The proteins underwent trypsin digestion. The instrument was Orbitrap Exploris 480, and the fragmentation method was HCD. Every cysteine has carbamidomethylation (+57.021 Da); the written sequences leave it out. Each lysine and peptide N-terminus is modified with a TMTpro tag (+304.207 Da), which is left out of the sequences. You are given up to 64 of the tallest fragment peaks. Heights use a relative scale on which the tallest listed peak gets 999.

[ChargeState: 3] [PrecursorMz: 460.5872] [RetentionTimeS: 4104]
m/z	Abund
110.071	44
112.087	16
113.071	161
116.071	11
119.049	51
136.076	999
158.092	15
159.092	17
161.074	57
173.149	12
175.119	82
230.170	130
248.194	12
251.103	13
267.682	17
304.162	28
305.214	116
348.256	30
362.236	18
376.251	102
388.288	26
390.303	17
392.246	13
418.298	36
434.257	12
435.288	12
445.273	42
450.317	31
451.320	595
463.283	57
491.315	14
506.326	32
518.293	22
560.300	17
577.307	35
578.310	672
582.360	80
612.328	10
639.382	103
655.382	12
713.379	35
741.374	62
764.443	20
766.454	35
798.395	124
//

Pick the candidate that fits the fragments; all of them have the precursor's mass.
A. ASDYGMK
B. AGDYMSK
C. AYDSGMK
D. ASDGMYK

The peptide is ASDYGMK (A). Matched b and y ions: 8 for A, 2 for B, 6 for C and 4 for D.

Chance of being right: 99%
Fragment assignments:
mz,ion
136.076,imm Y
305.214,tag ion
348.256,a1
376.251,b1
435.288,a2
445.273,b2-H2O
451.320,y1
463.283,b2
560.300,b3-H2O
578.310,b3
582.360,y2
639.382,y3
713.379,a4
741.374,b4
798.395,b5